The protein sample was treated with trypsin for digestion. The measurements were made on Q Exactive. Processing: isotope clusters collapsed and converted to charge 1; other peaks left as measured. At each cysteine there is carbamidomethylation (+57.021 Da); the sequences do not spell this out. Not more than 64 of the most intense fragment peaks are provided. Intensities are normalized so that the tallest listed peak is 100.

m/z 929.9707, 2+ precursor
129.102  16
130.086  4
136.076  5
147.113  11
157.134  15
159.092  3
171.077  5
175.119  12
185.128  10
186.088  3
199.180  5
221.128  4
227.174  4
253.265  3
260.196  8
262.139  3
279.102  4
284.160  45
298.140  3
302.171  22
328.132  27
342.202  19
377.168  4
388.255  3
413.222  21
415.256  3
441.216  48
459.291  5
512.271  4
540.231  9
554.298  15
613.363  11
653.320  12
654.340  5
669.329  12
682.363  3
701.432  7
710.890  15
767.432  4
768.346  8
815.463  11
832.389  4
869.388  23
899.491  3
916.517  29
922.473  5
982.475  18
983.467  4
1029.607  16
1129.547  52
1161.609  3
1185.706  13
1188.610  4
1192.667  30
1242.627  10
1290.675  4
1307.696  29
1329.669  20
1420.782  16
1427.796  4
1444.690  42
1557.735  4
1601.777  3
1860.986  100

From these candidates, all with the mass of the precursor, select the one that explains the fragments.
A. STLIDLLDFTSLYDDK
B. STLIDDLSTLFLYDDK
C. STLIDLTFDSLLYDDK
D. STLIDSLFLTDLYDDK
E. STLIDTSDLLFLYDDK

D, namely STLIDSLFLTDLYDDK. Matching b and y ions: 9 for A, 9 for B, 9 for C, 14 for D and 9 for E.

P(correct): 0.99
Peak identities:
1129.547	y9
284.160	b3-H2O
1444.690	y12
869.388	y7
302.171	b3
1329.669	y11
342.202	int LID
982.475	y8
129.102	y1-H2O
653.320	y5
147.113	y1
1242.627	y10
540.231	y4
768.346	y6
171.077	b2-H2O
136.076	immonium Y
377.168	y3
130.086	y1-NH3
1188.610	b11-H2O
512.271	b5-H2O
262.139	y2
415.256	b4